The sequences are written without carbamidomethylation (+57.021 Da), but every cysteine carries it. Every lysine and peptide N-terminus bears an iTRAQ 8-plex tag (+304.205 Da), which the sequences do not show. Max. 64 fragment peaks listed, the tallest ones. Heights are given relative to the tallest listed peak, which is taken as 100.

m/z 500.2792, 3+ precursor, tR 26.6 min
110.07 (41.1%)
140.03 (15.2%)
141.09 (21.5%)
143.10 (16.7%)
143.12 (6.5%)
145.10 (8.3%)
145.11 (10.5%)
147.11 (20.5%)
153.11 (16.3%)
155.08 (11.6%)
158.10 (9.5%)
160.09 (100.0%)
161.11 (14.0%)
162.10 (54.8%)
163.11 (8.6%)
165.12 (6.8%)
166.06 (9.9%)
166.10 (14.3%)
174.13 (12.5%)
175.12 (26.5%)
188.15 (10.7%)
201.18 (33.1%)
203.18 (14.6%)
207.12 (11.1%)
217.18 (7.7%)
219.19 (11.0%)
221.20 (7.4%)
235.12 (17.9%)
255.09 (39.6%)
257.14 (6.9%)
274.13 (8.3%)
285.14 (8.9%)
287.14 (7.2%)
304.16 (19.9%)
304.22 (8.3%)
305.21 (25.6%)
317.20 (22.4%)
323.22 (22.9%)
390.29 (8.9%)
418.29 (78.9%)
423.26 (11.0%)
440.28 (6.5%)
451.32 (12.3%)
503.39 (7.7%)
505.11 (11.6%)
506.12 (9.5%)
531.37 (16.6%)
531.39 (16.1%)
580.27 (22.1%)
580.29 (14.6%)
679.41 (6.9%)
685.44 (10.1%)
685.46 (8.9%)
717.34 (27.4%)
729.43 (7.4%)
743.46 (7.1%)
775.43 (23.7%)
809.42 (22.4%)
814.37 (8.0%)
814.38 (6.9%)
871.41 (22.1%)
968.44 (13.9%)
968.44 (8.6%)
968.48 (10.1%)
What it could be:
- ILPGPHFEER 0.99
Calculated monoisotopic mass: 1497.8247 Da
Precursor error: -5.9 ppm
Intensity explained: 28%
Protein match: Vacuolar protein sorting-associated protein 33A (Vps33a, Q9D2N9)
Position in protein: 519-528
Taxon: Mus musculus
Observed mass: 1497.816 Da
Stretches of unproven order: F7-E8
Fragment ions: 175.12: y1, 304.16: y2, 580.27: y4, 717.34: y5, 814.38: y6, 871.41: y7, 968.44: y8, 418.29: b1, 531.37: b2, 685.46: b4, 158.10: y1-17, 287.14: y2-17, 390.29: a1, 503.39: a2, 110.07: immonium H

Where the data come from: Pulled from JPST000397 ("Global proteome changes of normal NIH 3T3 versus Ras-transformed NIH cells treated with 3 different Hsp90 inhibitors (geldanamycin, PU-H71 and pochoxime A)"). Sample from Mus musculus. The sample: material: cultured fibroblast cells; time: 24 h treatment; medium: DMEM with 10% fetal bovine serum; mixed in run: normal NIH-3T3 and Ras-transformed NIH-3T3 cells treated with vehicle (DMSO), geldanamycin, PU-H71 or pochoxime A. The protease here was trypsin. Note that the instrument was TripleTOF 5600.